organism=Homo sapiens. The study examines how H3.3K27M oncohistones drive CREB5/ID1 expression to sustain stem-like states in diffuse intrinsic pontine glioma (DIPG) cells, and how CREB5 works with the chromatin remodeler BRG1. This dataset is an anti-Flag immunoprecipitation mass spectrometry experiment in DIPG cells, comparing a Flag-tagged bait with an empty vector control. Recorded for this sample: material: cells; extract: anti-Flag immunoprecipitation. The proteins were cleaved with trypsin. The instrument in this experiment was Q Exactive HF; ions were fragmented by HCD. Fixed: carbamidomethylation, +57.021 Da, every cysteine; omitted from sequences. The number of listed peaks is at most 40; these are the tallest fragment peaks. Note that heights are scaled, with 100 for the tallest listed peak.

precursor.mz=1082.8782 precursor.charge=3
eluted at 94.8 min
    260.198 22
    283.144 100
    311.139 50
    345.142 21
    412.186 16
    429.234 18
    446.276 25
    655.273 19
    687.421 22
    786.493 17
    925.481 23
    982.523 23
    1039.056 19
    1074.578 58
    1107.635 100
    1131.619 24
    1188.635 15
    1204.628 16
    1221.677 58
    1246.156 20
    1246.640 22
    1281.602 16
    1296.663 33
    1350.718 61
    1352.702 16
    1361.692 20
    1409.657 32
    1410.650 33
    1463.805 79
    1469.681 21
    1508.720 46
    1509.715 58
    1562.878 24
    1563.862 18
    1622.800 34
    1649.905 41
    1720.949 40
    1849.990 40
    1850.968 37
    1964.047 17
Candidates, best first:
#1 YFTNETDDIANLEASVLENPSHVQLWLK (99%)
Mods: none
Molecular formula: C146H220N36O48
Calculated mass: 3245.5881 Da
Mass error: +7.6 ppm
Cleavages seen: 19 of 27
Protein's organism: Homo sapiens
Order not shown by the fragments: Y1-F2, N4-E5, D8-I9, N11-L12, P20-H22, Q24-L25, L27-K28
Fragment matches:
260.198: y2
446.276: y3
687.421: y5
786.493: y6
1107.635: y9
1221.677: y10
1350.718: y11
1463.805: y12
1562.878: y13
1649.905: y14
1720.949: y15
1849.990: y16
925.481: y16^2+
1039.056: y18^2+
1074.578: y19^2+
1188.635: y21^2+
1246.156: y22^2+
1296.663: y23^2+
311.139: b2
412.186: b3
655.273: b5
1352.702: y24-NH3^2+
283.144: a2
345.142: int. TNE
429.234: int. SVLE